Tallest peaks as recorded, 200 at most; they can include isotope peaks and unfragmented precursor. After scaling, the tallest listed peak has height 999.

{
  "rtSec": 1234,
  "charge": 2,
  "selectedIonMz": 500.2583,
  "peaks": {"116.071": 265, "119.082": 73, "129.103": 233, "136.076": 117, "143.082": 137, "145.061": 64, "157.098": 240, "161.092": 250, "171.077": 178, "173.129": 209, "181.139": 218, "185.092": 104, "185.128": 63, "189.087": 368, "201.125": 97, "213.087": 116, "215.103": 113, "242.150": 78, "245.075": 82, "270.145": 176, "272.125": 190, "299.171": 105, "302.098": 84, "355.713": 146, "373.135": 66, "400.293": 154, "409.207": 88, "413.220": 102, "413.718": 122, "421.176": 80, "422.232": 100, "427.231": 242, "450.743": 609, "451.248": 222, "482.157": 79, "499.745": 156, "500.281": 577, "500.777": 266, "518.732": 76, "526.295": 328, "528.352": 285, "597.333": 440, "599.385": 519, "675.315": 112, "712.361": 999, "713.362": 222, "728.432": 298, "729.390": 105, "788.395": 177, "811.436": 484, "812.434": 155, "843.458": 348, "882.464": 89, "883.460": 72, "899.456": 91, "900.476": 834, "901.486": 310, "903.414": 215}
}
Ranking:
1. STVDAVQGGR(+10) (prob. 99%)
Calculated monoisotopic mass: 998.5020 Da
Precursor mass error: +0.0 ppm
From protein: E3 ubiquitin-protein ligase RNF31 (RNF31, Q96EP0)
Protein positions: 107-116
Protein's organism: Homo sapiens
Observed mass: 998.502 Da
Explained peaks: [(161.092, "a2"), (171.077, "b2-18"), (185.128, "y1"), (189.087, "b2"), (242.150, "y2"), (270.145, "b3-18"), (299.171, "y3"), (427.231, "y4"), (526.295, "y5"), (597.333, "y6"), (712.361, "y7"), (713.362, "y7 13C"), (811.436, "y8"), (812.434, "y8 13C")]

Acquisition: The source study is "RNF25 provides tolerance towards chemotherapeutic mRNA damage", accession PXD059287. The sample derives from Homo sapiens. The protease here was trypsin. Spectra from Q Exactive Plus, fragmentation method HCD.